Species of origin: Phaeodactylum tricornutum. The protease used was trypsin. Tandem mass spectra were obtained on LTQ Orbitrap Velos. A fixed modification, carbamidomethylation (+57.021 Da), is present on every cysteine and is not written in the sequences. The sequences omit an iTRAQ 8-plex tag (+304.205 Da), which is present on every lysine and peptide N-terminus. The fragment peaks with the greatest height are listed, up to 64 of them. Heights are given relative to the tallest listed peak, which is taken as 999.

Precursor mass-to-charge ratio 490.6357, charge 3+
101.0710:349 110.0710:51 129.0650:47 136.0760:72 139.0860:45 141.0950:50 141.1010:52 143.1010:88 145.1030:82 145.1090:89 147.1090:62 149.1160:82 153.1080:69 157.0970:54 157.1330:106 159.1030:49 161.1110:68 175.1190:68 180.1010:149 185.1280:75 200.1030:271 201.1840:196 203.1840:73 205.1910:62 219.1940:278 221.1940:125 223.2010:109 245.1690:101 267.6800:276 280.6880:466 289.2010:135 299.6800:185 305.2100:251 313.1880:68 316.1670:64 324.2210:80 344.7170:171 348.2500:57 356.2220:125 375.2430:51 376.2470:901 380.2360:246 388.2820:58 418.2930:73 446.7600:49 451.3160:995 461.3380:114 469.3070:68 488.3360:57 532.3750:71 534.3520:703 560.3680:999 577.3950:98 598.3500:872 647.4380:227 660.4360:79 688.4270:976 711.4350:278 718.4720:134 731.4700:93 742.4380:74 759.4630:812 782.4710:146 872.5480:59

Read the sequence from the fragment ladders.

Precursor neutral mass is 1468.885 Da (m/z 490.6357, charge state 3+).

Reading from the C-terminal end, the y series starts at water plus a proton (19.018):
y1 451.3160: +432.2982 = K(+304.21)
y2 598.3500: +147.0340 = M(+15.99)
y3 711.4350: +113.0850 = L/I
y4 782.4710: +71.0360 = A
The whole peptide (MH+) lies 687.42 above the last y ion, matching an open gap

b series, read from the N-terminus, starting from a proton (1.007):
b1 376.2470: +375.2397 = A with the terminal +304.21
b3 560.3680: +184.1210 = possibly A + L/I
b4 688.4270: +128.0590 = Q
b5 759.4630: +71.0360 = A
b6 872.5480: +113.0850 = L/I
MH+ less water exceeds the last b ion by 579.33, corresponding to possibly K(+304.21) + M(+15.99)

Combined: A<184.1210>QALM[Oxidation]K. These steps give only the mass of each gap. Leu and Ile weigh the same, so both are written L.

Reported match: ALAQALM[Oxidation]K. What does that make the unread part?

LA weighs 184.121, for the gap of 184.1210.
Peptide mass: 1468.890 Da (calculated).

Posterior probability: 99%
Peak identities: 101.0710 = imm Q; 157.1330 = int(LA-CO); 185.1280 = int(LA); 200.1030 = int(AQ); 267.6800 = y2-CH4SO++; 299.6800 = y2++; 305.2100 = intact tag; 313.1880 = int(LAQ); 324.2210 = y3-CH4SO++; 348.2500 = a1; 356.2220 = y3++; 376.2470 = b1; 451.3160 = y1; 461.3380 = a2; 532.3750 = a3; 534.3520 = y2-CH4SO; 560.3680 = b3; 598.3500 = y2; 647.4380 = y3-CH4SO; 660.4360 = a4; 688.4270 = b4; 711.4350 = y3; 718.4720 = y4-CH4SO; 731.4700 = a5; 742.4380 = b5-NH3; 759.4630 = b5; 782.4710 = y4; 872.5480 = b6